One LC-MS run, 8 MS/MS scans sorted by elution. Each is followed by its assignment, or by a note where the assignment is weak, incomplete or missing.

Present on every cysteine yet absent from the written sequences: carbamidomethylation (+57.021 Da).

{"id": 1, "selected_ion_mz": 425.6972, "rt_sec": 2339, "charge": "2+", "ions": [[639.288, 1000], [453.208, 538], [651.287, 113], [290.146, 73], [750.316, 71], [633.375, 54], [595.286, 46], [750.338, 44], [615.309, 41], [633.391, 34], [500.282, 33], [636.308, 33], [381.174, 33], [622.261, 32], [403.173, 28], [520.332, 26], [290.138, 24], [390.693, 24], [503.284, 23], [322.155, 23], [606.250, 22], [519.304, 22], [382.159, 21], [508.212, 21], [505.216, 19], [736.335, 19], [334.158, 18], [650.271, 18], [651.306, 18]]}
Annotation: nothing assigned
Candidate: not identified
Observed mass: 849.380 Da

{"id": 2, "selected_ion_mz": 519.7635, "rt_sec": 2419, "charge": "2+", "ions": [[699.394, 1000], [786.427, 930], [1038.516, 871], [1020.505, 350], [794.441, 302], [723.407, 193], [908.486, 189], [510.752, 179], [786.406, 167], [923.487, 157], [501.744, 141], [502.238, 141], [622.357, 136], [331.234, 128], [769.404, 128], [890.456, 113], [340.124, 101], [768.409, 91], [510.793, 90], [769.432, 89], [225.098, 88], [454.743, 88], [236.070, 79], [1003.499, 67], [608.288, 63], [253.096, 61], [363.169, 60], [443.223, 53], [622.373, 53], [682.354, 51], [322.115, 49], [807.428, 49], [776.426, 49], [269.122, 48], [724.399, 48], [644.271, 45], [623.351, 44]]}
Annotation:
699.394 y5+
786.427 y6+
1038.516 parent+
510.752 parent-H2O++
923.487 y7+
769.404 y6-NH3+
340.124 b3+
768.409 y6-H2O+
225.098 a2+
253.096 b2+
322.115 b3-H2O+
Candidate: DHSPLWQR
Estimated confidence: weak, 60%
Observed mass: 1037.512 Da
Probable second peptide in the scan: MNATYQALK, charge 2, m/z 520.27; its peaks: y3+ 331.234, y5+ 622.357, y6+ 723.407, y7+ 794.441, y8+ 908.486

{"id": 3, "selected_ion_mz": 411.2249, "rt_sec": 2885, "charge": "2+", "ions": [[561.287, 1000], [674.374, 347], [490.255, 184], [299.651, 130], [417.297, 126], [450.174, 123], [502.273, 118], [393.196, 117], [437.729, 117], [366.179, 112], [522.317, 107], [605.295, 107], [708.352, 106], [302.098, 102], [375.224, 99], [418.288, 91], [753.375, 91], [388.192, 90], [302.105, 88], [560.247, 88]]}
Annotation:
561.287 y5+
674.374 y6+
490.255 y4+
302.098 internal ADD
375.224 y3+
Candidate: FLADDIK
Estimated confidence: strong, 90%
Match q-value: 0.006; Observed mass: 820.435 Da; Residues whose order the peaks leave open: D5-K7

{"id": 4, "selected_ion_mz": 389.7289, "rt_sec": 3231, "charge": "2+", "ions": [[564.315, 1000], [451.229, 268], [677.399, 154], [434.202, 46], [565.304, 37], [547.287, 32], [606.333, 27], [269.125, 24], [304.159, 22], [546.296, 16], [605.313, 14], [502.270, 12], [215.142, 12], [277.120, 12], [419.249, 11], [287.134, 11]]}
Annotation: nothing assigned
Candidate: no peptide assigned
Observed mass: 777.443 Da

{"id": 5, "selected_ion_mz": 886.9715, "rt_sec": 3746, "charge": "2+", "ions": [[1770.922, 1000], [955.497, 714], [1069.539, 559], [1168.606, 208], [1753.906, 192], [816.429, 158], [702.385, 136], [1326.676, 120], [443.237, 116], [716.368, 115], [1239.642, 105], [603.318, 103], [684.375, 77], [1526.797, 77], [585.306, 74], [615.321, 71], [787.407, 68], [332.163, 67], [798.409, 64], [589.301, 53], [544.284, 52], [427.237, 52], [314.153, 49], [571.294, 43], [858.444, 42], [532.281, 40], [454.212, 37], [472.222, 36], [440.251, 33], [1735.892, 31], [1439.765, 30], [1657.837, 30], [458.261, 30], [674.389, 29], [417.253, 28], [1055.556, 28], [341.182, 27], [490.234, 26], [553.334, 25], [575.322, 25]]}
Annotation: nothing assigned
Candidate: unassigned
Observed mass: 1771.928 Da

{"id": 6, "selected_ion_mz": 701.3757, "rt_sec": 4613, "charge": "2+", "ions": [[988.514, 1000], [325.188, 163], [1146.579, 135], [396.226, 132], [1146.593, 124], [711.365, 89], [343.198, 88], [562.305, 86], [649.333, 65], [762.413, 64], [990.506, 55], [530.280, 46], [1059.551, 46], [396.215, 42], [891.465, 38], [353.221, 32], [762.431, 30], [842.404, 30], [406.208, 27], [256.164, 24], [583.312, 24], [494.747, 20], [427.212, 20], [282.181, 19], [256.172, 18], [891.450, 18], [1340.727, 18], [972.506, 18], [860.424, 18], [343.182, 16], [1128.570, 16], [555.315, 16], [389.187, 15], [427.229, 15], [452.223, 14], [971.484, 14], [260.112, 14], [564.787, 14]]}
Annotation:
988.514 y8+
325.188 b4-H2O+
1146.579 y10+
396.226 b5-H2O+
343.198 b4+
530.280 y9++
1059.551 y9+
891.465 y7+
256.164 b3+
1128.570 y10-H2O+
971.484 y8-NH3+
564.787 y10-H2O++
Candidate: VGVSAPPHVM(ox)VHR
Estimated confidence: strong, 90%
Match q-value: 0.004; Observed mass: 1400.737 Da; Residues whose order the peaks leave open: V1-V3, P7-R13

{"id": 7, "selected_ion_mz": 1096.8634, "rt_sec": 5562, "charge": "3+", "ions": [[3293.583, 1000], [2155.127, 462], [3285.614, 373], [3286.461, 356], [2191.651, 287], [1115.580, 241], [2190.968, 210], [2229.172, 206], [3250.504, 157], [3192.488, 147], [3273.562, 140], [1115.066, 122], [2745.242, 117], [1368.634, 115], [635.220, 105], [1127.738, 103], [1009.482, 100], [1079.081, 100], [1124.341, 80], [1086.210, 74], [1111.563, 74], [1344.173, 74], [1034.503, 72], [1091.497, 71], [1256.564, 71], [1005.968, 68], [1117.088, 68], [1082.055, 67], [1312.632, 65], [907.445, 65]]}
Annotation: nothing assigned
Candidate: unidentified
Observed mass: 3287.568 Da

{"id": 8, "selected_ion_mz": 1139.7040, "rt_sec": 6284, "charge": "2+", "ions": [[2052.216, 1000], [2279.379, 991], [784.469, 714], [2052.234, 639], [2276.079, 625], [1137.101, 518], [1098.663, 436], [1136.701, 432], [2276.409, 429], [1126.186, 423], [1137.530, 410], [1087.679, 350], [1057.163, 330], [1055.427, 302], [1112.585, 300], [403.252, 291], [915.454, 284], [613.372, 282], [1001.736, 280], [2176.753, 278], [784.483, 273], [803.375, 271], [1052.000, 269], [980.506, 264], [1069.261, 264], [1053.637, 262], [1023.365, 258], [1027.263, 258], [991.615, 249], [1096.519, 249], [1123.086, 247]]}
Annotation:
2052.216 y20+
784.469 y8+
1098.663 b10+
Candidate: LLPIANLYSLAVLLPALGVTAR
Estimated confidence: very weak, 30%
Observed mass: 2277.393 Da

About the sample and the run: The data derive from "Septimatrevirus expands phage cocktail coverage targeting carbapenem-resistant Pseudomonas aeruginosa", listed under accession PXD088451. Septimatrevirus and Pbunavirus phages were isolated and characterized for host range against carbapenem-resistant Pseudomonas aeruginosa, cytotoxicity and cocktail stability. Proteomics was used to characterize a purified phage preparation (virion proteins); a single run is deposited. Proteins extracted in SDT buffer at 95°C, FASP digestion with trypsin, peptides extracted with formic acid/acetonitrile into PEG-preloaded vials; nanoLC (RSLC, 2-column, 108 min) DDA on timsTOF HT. Digestion was done with trypsin. The experiment used timsTOF HT as its mass spectrometer.